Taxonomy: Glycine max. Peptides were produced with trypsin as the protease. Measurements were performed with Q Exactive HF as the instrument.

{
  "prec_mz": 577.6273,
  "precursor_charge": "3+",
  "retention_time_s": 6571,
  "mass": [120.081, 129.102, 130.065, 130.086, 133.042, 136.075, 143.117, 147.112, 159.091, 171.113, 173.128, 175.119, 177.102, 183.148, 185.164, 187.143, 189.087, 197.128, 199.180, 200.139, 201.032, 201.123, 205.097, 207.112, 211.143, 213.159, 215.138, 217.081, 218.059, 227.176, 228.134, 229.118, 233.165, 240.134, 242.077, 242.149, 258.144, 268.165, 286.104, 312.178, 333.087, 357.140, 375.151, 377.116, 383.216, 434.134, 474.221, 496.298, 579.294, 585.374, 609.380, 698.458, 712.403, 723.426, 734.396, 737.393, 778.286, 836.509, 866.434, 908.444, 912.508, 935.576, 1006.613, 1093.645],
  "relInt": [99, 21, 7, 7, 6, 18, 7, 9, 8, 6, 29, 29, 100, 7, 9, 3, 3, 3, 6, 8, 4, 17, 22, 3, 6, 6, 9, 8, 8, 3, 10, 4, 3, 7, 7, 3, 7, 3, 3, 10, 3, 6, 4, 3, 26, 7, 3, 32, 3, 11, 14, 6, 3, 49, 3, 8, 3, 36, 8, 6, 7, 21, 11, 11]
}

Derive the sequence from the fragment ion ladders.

At charge 3+, a precursor m/z of 577.6273 gives a neutral mass of 1729.860 Da.

The y series goes from the C-terminus, and its starting value is water plus a proton (19.018):
y1 175.119: +156.101 = R
y2 312.178: +137.059 = H
y3 383.216: +71.038 = A
y4 496.298: +113.082 = L/I
y5 609.380: +113.082 = L/I
y6 723.426: +114.046 = N
y7 836.509: +113.083 = L/I
y8 935.576: +99.067 = V
y9 1006.613: +71.037 = A
y10 1093.645: +87.032 = S
From the final y ion to the full peptide (MH+): 637.22 = a gap that this step does not resolve

From these steps alone: [637.22]SAVLNLLAHR. L stands for leucine or isoleucine, which have the same mass.

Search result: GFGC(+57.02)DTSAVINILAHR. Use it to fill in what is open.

GFGC(+57.02)DT accounts for the 637.22 gap (calc. 637.217).
Calculated mass 1729.857 Da; observed 1729.860 Da.

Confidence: 0.99
Annotated peaks: 177.102 (a(2)) | 120.081 (F immonium) | 723.426 (y(6)) | 836.509 (y(7)) | 496.298 (y(4)) | 175.119 (y(1)) | 383.216 (y(3)) | 205.097 (b(2)) | 935.576 (y(8)) | 609.380 (y(5)) | 1093.645 (y(10)) | 1006.613 (y(9)) | 228.134 (int IN) | 312.178 (y(2)) | 185.164 (int VI-CO) | 218.059 (int GC(+57.02)) | 217.081 (int DT) | 200.139 (int IN-CO) | 434.134 (int GC(+57.02)DT) | 258.144 (int SAV) | 240.134 (int SAV-H2O) | 143.117 (int AV-CO) | 133.042 (C(cam) immonium) | 199.180 (int IL-CO) | 213.159 (int VI) | 171.113 (int AV) | 375.151 (int DTSA) | 333.087 (int GC(+57.02)D) | 189.087 (int TS) | 227.176 (int IL) | 778.286 (b(8)-H2O)